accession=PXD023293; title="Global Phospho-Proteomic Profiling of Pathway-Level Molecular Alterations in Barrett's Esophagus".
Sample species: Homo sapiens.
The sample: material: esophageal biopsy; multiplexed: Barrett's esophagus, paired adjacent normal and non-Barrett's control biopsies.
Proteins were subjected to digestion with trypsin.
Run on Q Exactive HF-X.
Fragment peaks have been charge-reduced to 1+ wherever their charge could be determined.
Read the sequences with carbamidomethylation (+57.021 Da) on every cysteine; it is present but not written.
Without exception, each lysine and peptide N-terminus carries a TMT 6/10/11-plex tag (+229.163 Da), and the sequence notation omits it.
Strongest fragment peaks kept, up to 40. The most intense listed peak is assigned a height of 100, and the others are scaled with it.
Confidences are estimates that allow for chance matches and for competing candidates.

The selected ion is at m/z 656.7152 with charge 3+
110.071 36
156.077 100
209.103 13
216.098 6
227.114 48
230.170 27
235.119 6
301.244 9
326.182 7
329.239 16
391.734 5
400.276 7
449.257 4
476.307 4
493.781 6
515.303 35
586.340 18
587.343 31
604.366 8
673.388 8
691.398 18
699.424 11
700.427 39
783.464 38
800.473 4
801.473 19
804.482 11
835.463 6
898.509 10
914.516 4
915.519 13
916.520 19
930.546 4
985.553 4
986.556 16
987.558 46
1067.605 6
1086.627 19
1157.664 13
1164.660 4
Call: VFQSLPHENKPLT - 99%
Formula: C85[13C]8H148N20[15N]2O24 | Calculated mass: 1967.1246 Da | Protein match: Cystatin-B (CSTB, P04080) | Measured neutral mass: 1967.124 Da | Specificity: one end was not made by the enzyme | Residues the ladder does not order: E8-T13
Assigned peaks: y6 930.546; y7 +H 1067.605; y8 +P 1164.660; b1 +V 329.239; b2 +F 476.307; b3 +Q 604.366; b4 +S 691.398; b5 +L 804.482; b3-NH3 587.343; b4-H2O 673.388; b12-NH3++ 916.520; a1 301.244; internal PHENK 835.463; immonium H 110.071; whole tag 230.170